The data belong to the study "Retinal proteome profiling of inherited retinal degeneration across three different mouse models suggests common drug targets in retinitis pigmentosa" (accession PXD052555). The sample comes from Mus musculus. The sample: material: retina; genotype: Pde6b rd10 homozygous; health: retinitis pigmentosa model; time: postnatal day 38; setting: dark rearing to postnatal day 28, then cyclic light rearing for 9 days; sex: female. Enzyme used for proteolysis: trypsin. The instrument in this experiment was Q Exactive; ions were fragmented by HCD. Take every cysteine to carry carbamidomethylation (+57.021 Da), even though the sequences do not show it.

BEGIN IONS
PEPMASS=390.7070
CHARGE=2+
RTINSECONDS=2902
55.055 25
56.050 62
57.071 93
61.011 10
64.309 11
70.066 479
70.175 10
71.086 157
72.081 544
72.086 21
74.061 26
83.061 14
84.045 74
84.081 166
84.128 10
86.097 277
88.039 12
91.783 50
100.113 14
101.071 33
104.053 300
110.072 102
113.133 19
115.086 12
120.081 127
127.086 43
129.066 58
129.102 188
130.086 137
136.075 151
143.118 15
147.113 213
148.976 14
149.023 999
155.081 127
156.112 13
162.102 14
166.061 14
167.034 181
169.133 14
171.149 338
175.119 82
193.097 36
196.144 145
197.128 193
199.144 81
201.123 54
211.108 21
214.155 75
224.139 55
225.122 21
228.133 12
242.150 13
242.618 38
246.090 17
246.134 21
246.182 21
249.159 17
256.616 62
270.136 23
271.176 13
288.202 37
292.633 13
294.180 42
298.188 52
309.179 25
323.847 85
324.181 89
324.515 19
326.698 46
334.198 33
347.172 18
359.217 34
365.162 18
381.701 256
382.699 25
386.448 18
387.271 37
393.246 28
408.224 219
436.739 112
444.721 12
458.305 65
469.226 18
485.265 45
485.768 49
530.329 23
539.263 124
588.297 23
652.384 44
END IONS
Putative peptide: QIMGGFK
Confidence: good, 90%
Calculated mass: 779.4000 Da | Precursor error: -0.7 ppm | Explained intensity: 31% | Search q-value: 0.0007 | From protein: Protein kinase C and casein kinase substrate in neurons protein 1 (Pacsin1, Q61644) | Organism: Mus musculus | Measured neutral mass: 779.399 Da | Stretches of unproven order: Q1-I2
Peak identities:
* 104.053 = imm(M)
* 86.097 = imm(L/I)
* 381.701 = p-H2O++
* 408.224 = y4
* 147.113 = y1
* 129.102 = y1-H2O
* 84.081 = imm(K-NH3)
* 130.086 = y1-NH3
* 120.081 = imm(F)
* 539.263 = y5
* 214.155 = a2
* 84.045 = imm(Q-NH3)
* 224.139 = b2-H2O
* 294.180 = y2
* 101.071 = a1
* 270.136 = y5++
* 225.122 = b2-NH3
* 469.226 = b5-H2O
* 246.090 = internal MGG
* 242.150 = b2